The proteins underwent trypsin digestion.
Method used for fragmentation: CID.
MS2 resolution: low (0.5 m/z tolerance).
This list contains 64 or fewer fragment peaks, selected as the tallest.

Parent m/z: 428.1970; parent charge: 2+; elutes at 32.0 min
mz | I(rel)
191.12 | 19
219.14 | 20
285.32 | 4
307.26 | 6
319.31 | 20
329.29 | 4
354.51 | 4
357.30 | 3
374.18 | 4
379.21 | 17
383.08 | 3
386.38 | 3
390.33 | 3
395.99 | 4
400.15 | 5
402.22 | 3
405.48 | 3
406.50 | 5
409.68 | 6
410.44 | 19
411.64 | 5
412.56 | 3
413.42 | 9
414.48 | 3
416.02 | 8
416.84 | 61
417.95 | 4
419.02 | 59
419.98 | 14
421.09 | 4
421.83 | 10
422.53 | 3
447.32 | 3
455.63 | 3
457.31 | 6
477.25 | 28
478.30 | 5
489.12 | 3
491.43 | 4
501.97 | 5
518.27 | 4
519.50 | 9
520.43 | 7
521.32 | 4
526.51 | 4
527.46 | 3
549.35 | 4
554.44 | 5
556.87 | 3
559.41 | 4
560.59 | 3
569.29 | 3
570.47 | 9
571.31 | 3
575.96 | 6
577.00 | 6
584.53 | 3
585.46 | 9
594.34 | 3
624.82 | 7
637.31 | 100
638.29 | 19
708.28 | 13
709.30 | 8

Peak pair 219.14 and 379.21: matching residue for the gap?
A gap of 160.07 fits cysteine (C) with carbamidomethylation, residue mass 160.03.

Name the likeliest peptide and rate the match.
FAC[Carbamidomethyl]GIC[Carbamidomethyl]K
Confidence: 99%

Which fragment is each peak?
y5 637.31, parent-H2O 2+ 419.02, y4 477.25, y5 2+ 319.31, b2 219.14, y5 isotope 638.29, a2 191.12, b3 379.21, y6 708.28, b6 709.30, y2 307.26, y4 isotope 478.30, b5 549.35, y3-H2O 402.22

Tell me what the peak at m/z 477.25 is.
It is y4 at m/z 477.25: the last 4 residues (GICK), charge 1+.

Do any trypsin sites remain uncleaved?
No.